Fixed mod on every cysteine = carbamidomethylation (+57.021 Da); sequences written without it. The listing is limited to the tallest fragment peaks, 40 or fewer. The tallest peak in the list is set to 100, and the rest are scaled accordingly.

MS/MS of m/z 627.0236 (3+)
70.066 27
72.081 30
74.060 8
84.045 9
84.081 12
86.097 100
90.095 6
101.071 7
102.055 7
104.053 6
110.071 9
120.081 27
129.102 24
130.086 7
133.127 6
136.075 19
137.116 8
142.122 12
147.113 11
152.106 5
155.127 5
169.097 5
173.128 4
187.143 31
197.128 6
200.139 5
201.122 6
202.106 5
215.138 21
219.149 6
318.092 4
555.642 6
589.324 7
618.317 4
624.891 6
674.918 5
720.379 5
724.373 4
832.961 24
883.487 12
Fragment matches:
147.113: y1 +K
74.060: y1²⁺
624.891: y10²⁺
832.961: y14²⁺
555.642: y14³⁺
883.487: y15²⁺ +T
589.324: y15³⁺
215.138: b2 +LT
129.102: y1-H2O
130.086: y1-NH3
197.128: b2-H2O
187.143: a2
200.139: internal AK
318.092: internal SDD
72.081: imm(V)
84.045: imm(E-H2O)
84.081: imm(K-NH3)
86.097: imm(L/I)
101.071: imm(Q)
102.055: imm(E)
136.075: imm(Y)
Peptide: LTSDDVKEQIYKLAKK
Match confidence: 0.90
Formula: C84H143N21O27
Precursor error: +1.5 ppm
Species: Homo sapiens
Observed mass: 1878.049 Da

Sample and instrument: In terms of species, the sample is from Homo sapiens. The sample was digested using trypsin. Acquired with HCD fragmentation.